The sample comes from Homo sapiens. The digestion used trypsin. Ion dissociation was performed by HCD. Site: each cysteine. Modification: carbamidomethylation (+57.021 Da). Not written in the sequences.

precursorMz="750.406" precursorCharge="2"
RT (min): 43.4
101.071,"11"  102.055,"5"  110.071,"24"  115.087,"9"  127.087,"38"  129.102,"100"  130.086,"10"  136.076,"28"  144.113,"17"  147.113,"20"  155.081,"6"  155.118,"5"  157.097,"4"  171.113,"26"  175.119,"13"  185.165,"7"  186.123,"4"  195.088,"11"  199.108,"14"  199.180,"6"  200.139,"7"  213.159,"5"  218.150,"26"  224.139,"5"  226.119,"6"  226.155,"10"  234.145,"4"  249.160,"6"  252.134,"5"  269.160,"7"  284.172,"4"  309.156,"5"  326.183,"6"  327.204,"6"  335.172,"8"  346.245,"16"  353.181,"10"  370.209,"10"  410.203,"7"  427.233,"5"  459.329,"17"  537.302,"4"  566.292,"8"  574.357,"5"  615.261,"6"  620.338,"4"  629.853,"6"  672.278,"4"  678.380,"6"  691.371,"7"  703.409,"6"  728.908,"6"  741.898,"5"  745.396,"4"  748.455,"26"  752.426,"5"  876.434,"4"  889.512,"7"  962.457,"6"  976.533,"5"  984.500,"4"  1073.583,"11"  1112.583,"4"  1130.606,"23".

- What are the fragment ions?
  * 102.055 = E immonium
* 129.102 = y1-H2O
* 130.086 = y1-NH3
* 147.113 = y1
* 200.139 = y2-H2O
* 218.150 = y2
* 346.245 = y3
* 353.181 = b3-NH3
* 370.209 = b3
* 410.203 = b4-NH3
* 427.233 = b4
* 459.329 = y4
* 574.357 = y5
* 615.261 = internal-PSSVED
* 629.853 = y12²⁺
* 678.380 = y13²⁺
* 741.898 = parent-NH3²⁺
* 976.533 = y9
* 1073.583 = y10
* 1130.606 = y11

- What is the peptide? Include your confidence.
  [Carbamyl]-TPKGPSSVEDIKAK
Confidence in the match: 99%
Close rivals: none close

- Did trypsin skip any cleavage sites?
  Number missed: 2, directly after K3 and K12.

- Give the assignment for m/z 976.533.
  At m/z 976.533 the ion is y9, which denotes the last 9 residues (SSVEDIKAK), charge 1+.

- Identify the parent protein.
  Nucleophosmin (NPM1, P06748), residues 237 to 250.

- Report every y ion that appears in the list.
  y1, y2, y3, y4, y5, y9, y10, y11, y12 and y13.